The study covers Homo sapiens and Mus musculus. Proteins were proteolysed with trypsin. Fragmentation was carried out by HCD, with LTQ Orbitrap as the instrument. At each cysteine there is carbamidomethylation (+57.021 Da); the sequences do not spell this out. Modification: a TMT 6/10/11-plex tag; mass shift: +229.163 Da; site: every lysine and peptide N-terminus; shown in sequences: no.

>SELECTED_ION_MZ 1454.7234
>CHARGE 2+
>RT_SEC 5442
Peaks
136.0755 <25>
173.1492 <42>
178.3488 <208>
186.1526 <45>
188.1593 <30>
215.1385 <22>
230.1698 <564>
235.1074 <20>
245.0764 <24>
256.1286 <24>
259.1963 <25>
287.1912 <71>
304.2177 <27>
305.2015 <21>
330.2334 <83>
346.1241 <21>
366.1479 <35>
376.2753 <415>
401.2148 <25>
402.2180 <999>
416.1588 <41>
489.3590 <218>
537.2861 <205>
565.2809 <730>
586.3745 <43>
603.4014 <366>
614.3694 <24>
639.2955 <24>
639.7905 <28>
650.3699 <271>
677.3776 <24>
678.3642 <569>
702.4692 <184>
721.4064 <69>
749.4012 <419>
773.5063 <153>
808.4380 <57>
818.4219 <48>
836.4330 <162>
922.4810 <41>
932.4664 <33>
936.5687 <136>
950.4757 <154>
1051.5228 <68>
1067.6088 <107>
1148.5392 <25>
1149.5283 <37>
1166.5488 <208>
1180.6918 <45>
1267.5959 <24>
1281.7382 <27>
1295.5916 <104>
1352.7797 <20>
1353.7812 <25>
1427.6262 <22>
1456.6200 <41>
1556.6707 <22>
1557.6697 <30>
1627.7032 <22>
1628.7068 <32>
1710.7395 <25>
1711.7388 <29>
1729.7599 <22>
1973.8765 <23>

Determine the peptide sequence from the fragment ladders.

For the precursor at m/z 1454.7234 in charge state 2+, the neutral mass is 2907.432 Da.

y ladder, starting at 19.018 for water plus a proton, read from the C-terminus:
y1 376.2753: +357.2575 = K(+229.16)
y2 489.3590: +113.0837 = L/I
y3 603.4014: +114.0424 = N
y4 702.4692: +99.0678 = V
y5 773.5063: +71.0371 = A
y6 936.5687: +163.0624 = Y
y7 1067.6088: +131.0401 = M
y8 1180.6918: +113.0830 = L/I
y9 1281.7382: +101.0464 = T
y10 1352.7797: +71.0415 = A
Subtract the last y ion from the whole peptide (MH+): 1555.66 = unidentified residues

The b series is read from the N-terminus and starts from a proton (1.007):
b1 287.1912: +286.1839 = G with the terminal +229.16
b2 402.2180: +115.0268 = D
b3 565.2809: +163.0629 = Y
b4 678.3642: +113.0833 = L/I
b5 749.4012: +71.0370 = A
b6 836.4330: +87.0318 = S
b7 950.4757: +114.0427 = N
b8 1051.5228: +101.0471 = T
b9 1166.5488: +115.0260 = D
b10 1295.5916: +129.0428 = E
b12 1556.6707: +261.0791 = maybe C(+57.02) + T, or M(+15.99) + N; order not shown
b13 1627.7032: +71.0325 = A

These singly charged ions give only part of the sequence: GDYLASNTDE[261.0791 Da]ATLMYAVNLK. Any L could be I.

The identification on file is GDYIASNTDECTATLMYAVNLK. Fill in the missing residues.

C[+57.0215]T accounts for the 261.0791 gap (calc. 261.078).
The peptide's calculated mass is 2907.440 Da.

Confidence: 99%
Fragment annotation:
- 136.0755: imm(Y)
- 215.1385: internal TL
- 230.1698: cleaved tag
- 235.1074: internal YA
- 245.0764: internal DE
- 259.1963: a1
- 287.1912: b1
- 346.1241: internal TDE
- 366.1479: internal MYA
- 376.2753: y1
- 402.2180: b2
- 489.3590: y2
- 537.2861: a3
- 565.2809: b3
- 586.3745: y3-NH3
- 603.4014: y3
- 650.3699: a4
- 678.3642: b4
- 702.4692: y4
- 721.4064: a5
- 749.4012: b5
- 773.5063: y5
- 808.4380: a6
- 818.4219: b6-H2O
- 836.4330: b6
- 922.4810: a7
- 932.4664: b7-H2O
- 936.5687: y6
- 950.4757: b7
- 1051.5228: b8
- 1067.6088: y7
- 1148.5392: b9-H2O
- 1149.5283: b9-NH3
- 1166.5488: b9
- 1180.6918: y8
- 1267.5959: a10
- 1281.7382: y9
- 1295.5916: b10
- 1352.7797: y10
- 1353.7812: y10 iso1
- 1556.6707: b12
- 1557.6697: b12 iso1
- 1627.7032: b13
- 1628.7068: b13 iso1
- 1710.7395: b14-H2O
- 1711.7388: b14-NH3